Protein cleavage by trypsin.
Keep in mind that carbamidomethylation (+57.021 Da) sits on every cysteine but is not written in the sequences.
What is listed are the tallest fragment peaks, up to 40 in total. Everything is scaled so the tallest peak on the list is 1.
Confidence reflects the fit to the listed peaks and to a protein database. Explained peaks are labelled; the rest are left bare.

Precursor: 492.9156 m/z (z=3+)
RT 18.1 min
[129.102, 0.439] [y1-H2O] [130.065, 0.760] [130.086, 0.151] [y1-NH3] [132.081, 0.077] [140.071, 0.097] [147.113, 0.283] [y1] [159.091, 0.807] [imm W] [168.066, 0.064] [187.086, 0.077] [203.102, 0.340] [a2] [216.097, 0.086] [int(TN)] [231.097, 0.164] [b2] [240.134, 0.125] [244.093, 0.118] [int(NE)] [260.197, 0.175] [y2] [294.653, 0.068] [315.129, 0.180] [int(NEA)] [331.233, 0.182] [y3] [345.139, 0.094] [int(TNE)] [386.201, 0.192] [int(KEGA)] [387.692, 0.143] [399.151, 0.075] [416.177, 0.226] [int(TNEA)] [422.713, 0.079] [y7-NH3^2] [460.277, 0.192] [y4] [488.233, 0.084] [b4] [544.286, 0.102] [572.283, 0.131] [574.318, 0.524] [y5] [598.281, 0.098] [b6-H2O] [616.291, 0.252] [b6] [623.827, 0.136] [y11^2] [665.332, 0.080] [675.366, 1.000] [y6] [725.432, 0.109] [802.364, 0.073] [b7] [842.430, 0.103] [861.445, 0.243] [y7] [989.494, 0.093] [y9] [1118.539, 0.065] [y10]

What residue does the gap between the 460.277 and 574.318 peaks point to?
The interval measures 114.041 and matches asparagine (N), residue mass 114.043.

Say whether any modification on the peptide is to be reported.
No, nothing to report.

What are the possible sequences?
TEKEGAWTNEAIK
Confidence in the match: confident, 99%

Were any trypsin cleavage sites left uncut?
1, C-terminal to K3.

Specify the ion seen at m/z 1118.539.
The ion at m/z 1118.539 is y10, corresponding to the last 10 residues (EGAWTNEAIK), charge 1+.